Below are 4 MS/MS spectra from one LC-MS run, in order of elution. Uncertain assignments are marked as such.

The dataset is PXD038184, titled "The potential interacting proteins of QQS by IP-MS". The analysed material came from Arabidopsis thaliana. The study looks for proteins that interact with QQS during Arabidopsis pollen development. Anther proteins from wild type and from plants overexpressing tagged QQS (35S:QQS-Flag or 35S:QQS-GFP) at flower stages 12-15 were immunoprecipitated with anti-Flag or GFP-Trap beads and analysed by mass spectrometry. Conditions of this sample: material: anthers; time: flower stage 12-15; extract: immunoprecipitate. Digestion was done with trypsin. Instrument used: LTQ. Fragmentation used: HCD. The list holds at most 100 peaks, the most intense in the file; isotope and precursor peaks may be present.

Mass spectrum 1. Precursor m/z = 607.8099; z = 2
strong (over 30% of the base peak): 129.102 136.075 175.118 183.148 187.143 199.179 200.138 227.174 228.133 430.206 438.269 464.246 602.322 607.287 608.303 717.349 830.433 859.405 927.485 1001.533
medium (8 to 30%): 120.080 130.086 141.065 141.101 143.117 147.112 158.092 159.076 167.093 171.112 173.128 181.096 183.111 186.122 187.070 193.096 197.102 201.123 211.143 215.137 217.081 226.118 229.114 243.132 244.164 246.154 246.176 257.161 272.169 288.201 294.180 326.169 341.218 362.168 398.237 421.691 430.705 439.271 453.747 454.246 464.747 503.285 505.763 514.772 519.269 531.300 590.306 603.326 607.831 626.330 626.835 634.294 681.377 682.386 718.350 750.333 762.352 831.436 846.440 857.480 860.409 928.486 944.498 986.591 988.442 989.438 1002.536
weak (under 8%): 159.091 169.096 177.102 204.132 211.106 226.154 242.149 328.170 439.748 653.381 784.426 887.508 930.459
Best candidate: LLEPQDC(pam)VAR - 75% or something unlisted - 25%
Fragment assignments:
y1-17 158.09
y1 175.12
a2 199.18
b2 227.17
y2 246.15
y7-17^2 421.69
y7^2 430.21
y7^2 13C 430.71
y4 519.27
y5 634.29
y6 762.35
y7 859.41
y7 13C 860.41
y8 988.44
y8 13C 989.44

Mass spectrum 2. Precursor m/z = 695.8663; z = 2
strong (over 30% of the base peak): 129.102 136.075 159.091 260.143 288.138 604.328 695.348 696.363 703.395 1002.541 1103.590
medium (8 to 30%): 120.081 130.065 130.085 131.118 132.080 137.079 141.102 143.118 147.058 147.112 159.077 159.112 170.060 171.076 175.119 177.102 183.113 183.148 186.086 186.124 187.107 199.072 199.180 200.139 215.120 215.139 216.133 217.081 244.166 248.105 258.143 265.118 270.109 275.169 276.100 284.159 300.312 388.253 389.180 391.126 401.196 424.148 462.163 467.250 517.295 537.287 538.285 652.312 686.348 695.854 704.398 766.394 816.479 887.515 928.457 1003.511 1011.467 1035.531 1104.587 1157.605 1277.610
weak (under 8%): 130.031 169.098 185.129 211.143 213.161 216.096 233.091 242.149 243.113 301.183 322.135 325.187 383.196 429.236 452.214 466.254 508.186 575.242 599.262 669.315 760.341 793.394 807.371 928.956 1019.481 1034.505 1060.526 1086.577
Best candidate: IC(pam)TDAIVSELQK - 75% or something unlisted - 25%
Fragment assignments:
y1-18 129.10
y1-17 130.09
y1 147.11
y2-17 258.14
a2 260.14
y2 275.17
b2 288.14
y3 388.25
b3 389.18
internal-C(pam)TD 391.13
internal-IVSE 429.24
internal-C(pam)TDA 462.16
y4 517.30
b5 575.24
y5 604.33
y6 703.40
y6 13C 704.40
y7 816.48
y8 887.52
y9 1002.54
y10 1103.59
y10 13C 1104.59

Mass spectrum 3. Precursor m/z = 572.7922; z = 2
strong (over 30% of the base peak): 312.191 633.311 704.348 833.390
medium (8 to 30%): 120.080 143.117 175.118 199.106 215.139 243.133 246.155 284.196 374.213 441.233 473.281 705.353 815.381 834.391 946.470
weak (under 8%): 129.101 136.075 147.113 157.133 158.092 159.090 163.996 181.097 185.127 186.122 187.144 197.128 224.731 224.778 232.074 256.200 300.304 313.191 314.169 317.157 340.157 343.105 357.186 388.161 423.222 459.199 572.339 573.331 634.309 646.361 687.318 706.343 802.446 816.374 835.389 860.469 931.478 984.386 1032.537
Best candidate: (fo)-VALEAC(cam)VQAR - 90%
Monoisotopic mass: 1143.5706 Da | Mass error: -0.7 ppm | Organism: Arabidopsis thaliana | Stretches of unproven order: V1-A2
Fragment assignments:
internal-AL-28 157.13
y1-17 158.09
y1 175.12
b2-18 181.10
internal-AL 185.13
b2 199.11
internal-LE-28 215.14
internal-AC(cam) 232.07
internal-LE 243.13
y2 246.16
a3 284.20
b3 312.19
b3 13C 313.19
internal-ALE 314.17
y5^2 317.16
y3-17 357.19
y3 374.21
internal-C(cam)VQ 388.16
b4-18 423.22
b4 441.23
internal-AC(cam)VQ 459.20
y4 473.28
y5 633.31
y5 13C 634.31
y6-17 687.32
y6 704.35
y6 13C 705.35
y7-18 815.38
y7 833.39
y7 13C 834.39
y7 13C2 835.39
y8 946.47

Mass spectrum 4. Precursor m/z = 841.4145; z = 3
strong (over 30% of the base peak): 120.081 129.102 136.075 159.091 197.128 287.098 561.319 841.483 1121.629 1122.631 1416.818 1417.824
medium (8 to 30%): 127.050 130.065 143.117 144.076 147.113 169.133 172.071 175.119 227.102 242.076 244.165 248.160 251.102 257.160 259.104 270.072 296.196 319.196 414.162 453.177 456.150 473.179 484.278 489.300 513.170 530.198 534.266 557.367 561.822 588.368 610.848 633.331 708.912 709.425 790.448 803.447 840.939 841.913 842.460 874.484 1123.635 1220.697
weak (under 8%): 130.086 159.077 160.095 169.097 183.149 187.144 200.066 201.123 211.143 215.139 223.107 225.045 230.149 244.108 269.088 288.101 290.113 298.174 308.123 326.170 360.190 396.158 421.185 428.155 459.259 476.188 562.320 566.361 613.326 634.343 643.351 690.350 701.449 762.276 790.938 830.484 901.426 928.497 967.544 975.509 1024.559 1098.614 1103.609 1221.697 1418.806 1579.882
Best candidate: (cam)-NDWGYSYYPVVPGHEIVGIATK - 70% or ND(cam)WGYSYYPVVPGHEIVGIATK - 15% or something unlisted - 15%
Positional isomers that this scan does not fully resolve.
Organism: Arabidopsis thaliana
Fragment assignments for the first candidate:
y1-18 129.10
y1-17 130.09
Imm-Y 136.08
a1 144.08
y1 147.11
Imm-W 159.09
Imm-W 13C 160.10
internal-PV-28 169.13
b1 172.07
internal-PV 197.13
internal-YS-28 223.11
y2-18 230.15
internal-WG 244.11
y2 248.16
internal-YS 251.10
a2 259.10
b2-18 269.09
b2-17 270.07
b2 287.10
b2 13C 288.10
internal-GYS-18 290.11
internal-PVV 296.20
internal-GYS 308.12
y3 319.20
internal-YPV 360.19
internal-YSY 414.16
internal-PGHE 421.19
b3-17 456.15
internal-YPVV 459.26
b3 473.18
y9^2 484.28
y5 489.30
b4-17 513.17
b4 530.20
internal-PGHEI 534.27
y11^2 561.32
y11^2 13C 561.82
y11^2 13C2 562.32
y6 588.37
y12^2 610.85
internal-PGHEIV 633.33
y7 701.45
y14^2 708.91
b6-18 762.28
y15^2 790.45
y8 830.48
y9 967.54
y10 1024.56
y11-18 1103.61
y11 1121.63
y11 13C 1122.63
y11 13C2 1123.64
y12 1220.70
y12 13C 1221.70
y14 1416.82
y14 13C 1417.82
y15 1579.88